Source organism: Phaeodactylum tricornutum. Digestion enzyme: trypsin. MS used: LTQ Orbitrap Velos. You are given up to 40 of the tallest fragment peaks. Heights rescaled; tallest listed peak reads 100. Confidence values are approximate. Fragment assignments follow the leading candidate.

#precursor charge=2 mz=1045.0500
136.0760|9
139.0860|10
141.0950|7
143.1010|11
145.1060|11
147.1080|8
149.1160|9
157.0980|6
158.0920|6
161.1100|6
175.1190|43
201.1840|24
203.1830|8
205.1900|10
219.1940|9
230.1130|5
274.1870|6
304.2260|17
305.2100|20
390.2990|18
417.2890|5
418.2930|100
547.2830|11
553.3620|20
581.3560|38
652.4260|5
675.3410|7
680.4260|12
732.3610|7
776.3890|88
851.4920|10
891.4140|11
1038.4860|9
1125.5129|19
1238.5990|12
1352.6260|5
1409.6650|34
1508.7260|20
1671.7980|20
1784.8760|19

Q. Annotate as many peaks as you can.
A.
  175.1190 y(1) +R
  274.1870 y(2) +V
  547.2830 y(5) +EGS
  675.3410 y(6) +Q
  776.3890 y(7) +T
  891.4140 y(8) +D
  1038.4860 y(9) +F
  1125.5129 y(10) +S
  1238.5990 y(11) +L
  1352.6260 y(12) +N
  1409.6650 y(13) +G
  1508.7260 y(14) +V
  1671.7980 y(15) +Y
  418.2930 b(1) +[+304.2054]-L
  581.3560 b(2) +Y
  680.4260 b(3) +V
  851.4920 b(5) +GN
  158.0920 y(1)-17
  390.2990 a(1)
  553.3620 a(2)
  652.4260 a(3)
  157.0980 int. VG
  230.1130 int. TQ
  136.0760 Imm-Y
  305.2100 tag ion

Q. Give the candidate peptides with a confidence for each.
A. [+304.2054]-LYVGNLSFDTQEGSVR (99%)

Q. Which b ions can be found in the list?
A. b1, b2, b3 and b5.